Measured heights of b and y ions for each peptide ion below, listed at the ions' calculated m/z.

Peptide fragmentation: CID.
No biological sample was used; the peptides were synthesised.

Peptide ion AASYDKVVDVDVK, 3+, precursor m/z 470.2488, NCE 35
143.081 3 b2
147.113 1 y1
230.114 1 b3
246.181 15 y2
288.155 1 y5^2+
318.653 1 b6^2+
337.690 5 y6^2+
361.208 1 y3
368.187 2 b7^2+
387.224 1 y7^2+
393.177 1 b4
417.721 5 b8^2+
460.277 3 y4
508.204 1 b5
508.785 3 y9^2+
524.769 1 b10^2+
575.304 13 y5
582.283 7 b11^2+
590.316 7 y10^2+
633.832 100 y11^2+
636.299 1 b6
669.351 5 y12^2+
674.372 4 y6
735.367 4 b7
773.440 1 y7
834.436 1 b8
949.463 1 b9
1016.562 1 y9

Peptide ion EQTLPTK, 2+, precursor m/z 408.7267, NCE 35
147.113 5 y1
248.160 1 y2
258.108 14 b2
280.176 3 y5^2+
344.205 4 y6^2+
345.213 100 y3
359.156 12 b3
458.297 9 y4
472.240 7 b4
559.345 16 y5
569.293 2 b5
670.341 3 b6
687.404 2 y6

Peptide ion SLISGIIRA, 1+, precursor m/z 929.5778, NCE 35
314.207 4 b3
359.240 4 y3
401.239 2 b4
458.261 26 b5
472.324 3 y4
529.346 13 y5
571.345 43 b6
616.378 9 y6
684.429 12 b7
729.462 7 y7
840.530 100 b8
842.546 5 y8

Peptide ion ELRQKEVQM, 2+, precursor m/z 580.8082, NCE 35
243.134 5 b2
264.150 1 b4^2+
278.117 16 y2
328.198 1 b5^2+
377.185 8 y3
392.719 3 b6^2+
399.235 10 b3
442.253 9 b7^2+
459.745 11 y7^2+
506.228 54 y4
506.283 54 b8^2+
516.287 100 y8^2+
527.294 11 b4
634.323 4 y5
655.389 29 b5
762.381 3 y6
784.431 28 b6
883.500 58 b7
918.483 3 y7
1011.558 2 b8

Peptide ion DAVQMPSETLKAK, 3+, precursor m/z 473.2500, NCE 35
147.113 1 y1
187.071 14 b2
218.150 1 y2
230.168 1 y4^2+
280.692 1 y5^2+
286.140 14 b3
345.213 1 y6^2+
346.245 1 y3
388.729 1 y7^2+
414.198 3 b4
437.256 21 y8^2+
502.776 24 y9^2+
545.239 6 b5
560.377 1 y5
566.805 64 y10^2+
616.339 100 y11^2+
636.319 1 b12^2+
642.292 1 b6
651.858 2 y12^2+
689.419 1 y6
729.324 1 b7
776.451 3 y7
858.366 1 b8
873.504 1 y8
959.414 1 b9
1004.544 1 y9
1072.498 1 b10

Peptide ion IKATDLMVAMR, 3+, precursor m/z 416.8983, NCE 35
153.583 1 y2^2+
157.115 3 b3^2+
175.119 16 y1
189.102 6 y3^2+
238.636 39 y4^2+
242.186 8 b2
265.153 1 b5^2+
304.156 34 y5^2+
306.159 21 y2
313.223 3 b3
321.695 19 b6^2+
360.698 11 y6^2+
377.197 100 y3
387.215 86 b7^2+
414.271 1 b4
436.749 68 b8^2+
468.736 6 y8^2+
472.268 16 b9^2+
476.265 92 y4
504.254 15 y9^2+
529.298 6 b5
537.788 5 b10^2+
568.302 14 y10^2+
607.305 21 y5
642.382 27 b6
720.390 2 y6
773.423 29 b7
835.416 1 y7
872.491 1 b8
943.528 1 b9

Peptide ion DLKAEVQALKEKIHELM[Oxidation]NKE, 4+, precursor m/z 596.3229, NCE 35
179.110 1 b3^2+
229.118 5 b2
269.121 1 y4^2+
276.155 4 y2
279.150 3 b5^2+
306.145 1 y7^3+
328.684 1 b6^2+
357.213 4 b3
366.217 1 b10^3+
386.538 3 y9^3+
390.184 6 y6^2+
390.198 6 y3
409.231 1 b11^3+
428.232 10 b8^2+
428.250 10 b4
429.552 2 y10^3+
458.713 6 y7^2+
472.250 8 y11^3+
484.774 3 b9^2+
489.624 5 b13^3+
515.255 6 y8^2+
533.624 14 y13^3+
535.310 44 b14^3+
537.234 10 y4
548.822 9 b10^2+
557.293 16 b5
576.310 36 y14^3+
578.325 82 b15^3+
579.303 26 y9^2+
609.333 15 y15^3+
613.343 2 b11^2+
643.824 7 y10^2+
650.318 10 y5
652.347 15 y16^3+
656.361 12 b6
665.031 21 b17^3+
676.026 100 y17^3+
703.045 22 b18^3+
707.872 36 y11^2+
718.724 61 y18^3+
733.932 10 b13^2+
745.744 39 b19^3+
756.419 8 y19^3+
764.414 17 y12^2+
779.360 17 y6
784.420 14 b7
799.932 19 y13^2+
802.462 5 b14^2+
855.457 9 b8
866.983 2 b15^2+
913.496 2 y15^2+
916.419 4 y7
923.525 2 b16^2+
968.541 2 b9
997.043 4 b17^2+
1013.536 3 y17^2+
1029.503 1 y8
1054.064 3 b18^2+
1077.583 2 y18^2+
1096.636 1 b10
1134.125 1 y19^2+
1157.598 1 y9
1225.679 1 b11
1353.774 1 b12
1414.736 1 y11
1732.959 1 b15